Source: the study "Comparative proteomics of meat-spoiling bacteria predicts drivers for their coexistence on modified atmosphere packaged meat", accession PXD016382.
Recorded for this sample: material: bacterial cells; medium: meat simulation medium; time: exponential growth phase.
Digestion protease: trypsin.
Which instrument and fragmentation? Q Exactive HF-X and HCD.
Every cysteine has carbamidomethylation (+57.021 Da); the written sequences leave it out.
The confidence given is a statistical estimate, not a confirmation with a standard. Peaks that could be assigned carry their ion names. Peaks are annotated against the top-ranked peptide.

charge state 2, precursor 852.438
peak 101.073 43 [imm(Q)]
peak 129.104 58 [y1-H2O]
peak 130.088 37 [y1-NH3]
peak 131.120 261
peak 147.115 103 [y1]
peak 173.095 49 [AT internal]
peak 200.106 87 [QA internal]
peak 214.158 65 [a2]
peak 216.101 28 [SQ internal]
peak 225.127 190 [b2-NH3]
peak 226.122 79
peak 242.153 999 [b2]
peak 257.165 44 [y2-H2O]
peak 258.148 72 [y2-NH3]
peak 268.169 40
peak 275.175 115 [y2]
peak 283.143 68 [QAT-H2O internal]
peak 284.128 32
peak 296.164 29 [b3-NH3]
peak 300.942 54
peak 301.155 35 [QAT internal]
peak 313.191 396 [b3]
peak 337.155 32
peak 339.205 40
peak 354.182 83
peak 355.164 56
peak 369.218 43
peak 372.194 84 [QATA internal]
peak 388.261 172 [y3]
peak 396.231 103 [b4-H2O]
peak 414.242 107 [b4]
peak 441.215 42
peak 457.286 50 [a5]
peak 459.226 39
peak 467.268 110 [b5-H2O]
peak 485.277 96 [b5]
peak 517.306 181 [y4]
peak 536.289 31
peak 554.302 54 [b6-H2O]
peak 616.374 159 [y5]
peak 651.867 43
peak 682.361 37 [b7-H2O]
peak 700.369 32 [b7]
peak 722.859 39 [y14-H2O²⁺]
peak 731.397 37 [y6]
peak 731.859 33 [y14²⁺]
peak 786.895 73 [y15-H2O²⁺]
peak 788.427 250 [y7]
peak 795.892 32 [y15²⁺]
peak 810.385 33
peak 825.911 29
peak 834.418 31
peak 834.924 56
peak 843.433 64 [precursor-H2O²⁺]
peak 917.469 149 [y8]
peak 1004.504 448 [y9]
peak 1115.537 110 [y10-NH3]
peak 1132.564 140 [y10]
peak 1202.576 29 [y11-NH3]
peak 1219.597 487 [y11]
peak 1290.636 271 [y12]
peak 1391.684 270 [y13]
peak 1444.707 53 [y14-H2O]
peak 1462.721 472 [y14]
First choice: IQATASQSEGDVELQK
Match confidence: 0.99
Monoisotopic mass: 1702.8374 Da
Intensity explained: 87%
Protein match: ATP-dependent Clp protease ATP-binding subunit ClpX (clpX, A0A1D2K6L5)
Taxon: Brochothrix thermosphacta
Order not fixed by the main ion series: none